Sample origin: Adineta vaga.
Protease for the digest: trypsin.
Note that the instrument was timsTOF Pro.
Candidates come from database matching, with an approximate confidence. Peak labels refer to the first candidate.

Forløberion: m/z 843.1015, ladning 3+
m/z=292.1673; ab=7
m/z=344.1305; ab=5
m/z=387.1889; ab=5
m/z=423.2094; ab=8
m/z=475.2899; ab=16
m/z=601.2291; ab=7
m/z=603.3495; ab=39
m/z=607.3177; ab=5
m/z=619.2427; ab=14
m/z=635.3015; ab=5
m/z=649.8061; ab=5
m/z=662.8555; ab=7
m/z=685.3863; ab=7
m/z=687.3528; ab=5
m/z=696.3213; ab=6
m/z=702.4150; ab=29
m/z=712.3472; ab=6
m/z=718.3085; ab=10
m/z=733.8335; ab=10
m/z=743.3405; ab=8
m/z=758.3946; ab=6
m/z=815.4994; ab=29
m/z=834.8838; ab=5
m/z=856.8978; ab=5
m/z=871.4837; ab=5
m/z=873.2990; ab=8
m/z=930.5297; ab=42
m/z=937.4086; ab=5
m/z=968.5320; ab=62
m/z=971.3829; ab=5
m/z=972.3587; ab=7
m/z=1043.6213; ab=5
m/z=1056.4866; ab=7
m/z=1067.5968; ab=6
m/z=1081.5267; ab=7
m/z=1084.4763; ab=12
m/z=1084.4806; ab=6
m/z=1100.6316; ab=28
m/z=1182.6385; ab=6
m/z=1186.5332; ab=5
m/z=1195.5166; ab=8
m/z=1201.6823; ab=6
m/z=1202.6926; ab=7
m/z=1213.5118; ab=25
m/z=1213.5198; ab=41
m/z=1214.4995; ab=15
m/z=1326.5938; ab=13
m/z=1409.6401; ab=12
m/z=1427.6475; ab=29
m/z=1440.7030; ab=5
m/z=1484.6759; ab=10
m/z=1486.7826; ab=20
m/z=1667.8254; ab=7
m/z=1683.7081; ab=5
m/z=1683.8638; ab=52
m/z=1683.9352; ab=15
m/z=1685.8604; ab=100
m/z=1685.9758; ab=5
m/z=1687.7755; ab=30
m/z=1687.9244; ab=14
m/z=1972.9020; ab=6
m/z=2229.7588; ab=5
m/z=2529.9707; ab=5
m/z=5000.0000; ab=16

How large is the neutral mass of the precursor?
First m/z − 1.00728, then × 3: 2526.283 Da.

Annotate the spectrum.
930.5297 -> y8+, 603.3495 -> y5+, 702.4150 -> y6+, 1427.6475 -> b12+, 815.4994 -> y7+, 1100.6316 -> y10+, 1213.5118 -> b10+, 475.2899 -> y4+, 1326.5938 -> b11+, 1084.4763 -> b9+, 1409.6401 -> b12-H2O+, 1484.6759 -> b13+, 733.8335 -> b13-H2O++, 1195.5166 -> b10-H2O+, 1056.4866 -> a9+, 685.3863 -> y6-NH3+, 1202.6926 -> y11+ isotope, 1201.6823 -> y11+, 1043.6213 -> y9+, 607.3177 -> b5+, 856.8978 -> b15++, 387.1889 -> int TGID, 937.4086 -> b8-H2O+

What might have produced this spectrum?
LQVEHTC[Carbamidomethyl]SEEITGIDIVQSQIK (near certain)

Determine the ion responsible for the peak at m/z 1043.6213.
The ion at m/z 1043.6213 is y9+, corresponding to the last 9 residues (IDIVQSQIK), charge 1+.

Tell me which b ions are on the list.
b5, b9, b10, b11, b12, b13 and b15.

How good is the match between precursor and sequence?
The calculated m/z is 843.0951, so the error is +7.6 ppm.

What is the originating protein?
pyruvate carboxylase (EDS130_LOCUS30276, A0A815D923, Adineta ricciae), residues 1180 to 1201 (shared; other genes: 17).